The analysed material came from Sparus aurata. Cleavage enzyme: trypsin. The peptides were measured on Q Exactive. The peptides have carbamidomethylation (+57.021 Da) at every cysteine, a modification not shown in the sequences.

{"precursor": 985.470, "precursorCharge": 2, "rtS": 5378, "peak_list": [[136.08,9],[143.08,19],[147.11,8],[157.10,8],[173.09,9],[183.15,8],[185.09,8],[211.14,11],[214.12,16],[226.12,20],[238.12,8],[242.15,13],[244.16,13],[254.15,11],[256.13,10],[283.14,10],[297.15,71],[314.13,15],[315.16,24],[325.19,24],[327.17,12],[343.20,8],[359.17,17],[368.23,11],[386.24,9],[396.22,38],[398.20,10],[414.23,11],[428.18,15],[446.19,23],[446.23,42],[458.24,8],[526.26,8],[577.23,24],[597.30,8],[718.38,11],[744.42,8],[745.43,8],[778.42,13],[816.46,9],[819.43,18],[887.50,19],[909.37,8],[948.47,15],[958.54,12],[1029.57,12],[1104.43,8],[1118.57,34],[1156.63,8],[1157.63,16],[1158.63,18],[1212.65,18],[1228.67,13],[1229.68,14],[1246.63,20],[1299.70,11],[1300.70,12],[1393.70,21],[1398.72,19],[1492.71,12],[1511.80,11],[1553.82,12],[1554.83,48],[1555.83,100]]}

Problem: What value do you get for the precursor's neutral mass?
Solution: M = (m/z − 1.00728) × 2 = 1968.925 Da.

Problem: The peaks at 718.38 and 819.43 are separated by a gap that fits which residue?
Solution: gap=101.05; residue=threonine (T); residue mass=101.05

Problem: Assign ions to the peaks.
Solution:
| m/z | ion |
|---|---|
| 446.23 | y4 |
| 718.38 | y7 +GSK |
| 819.43 | y8 +T |
| 948.47 | y9 +E |
| 1118.57 | y11 +GL |
| 1246.63 | y12 +Q |
| 1393.70 | y13 +F |
| 446.19 | b4 |
| 577.23 | b5 +M |
| 909.37 | b8 +FQG |
| 314.13 | b3-H2O |
| 428.18 | b4-H2O |

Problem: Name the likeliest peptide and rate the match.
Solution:
  [Acetyl]-TSTNMFQGLETGSKPSSR [near certain, 99%]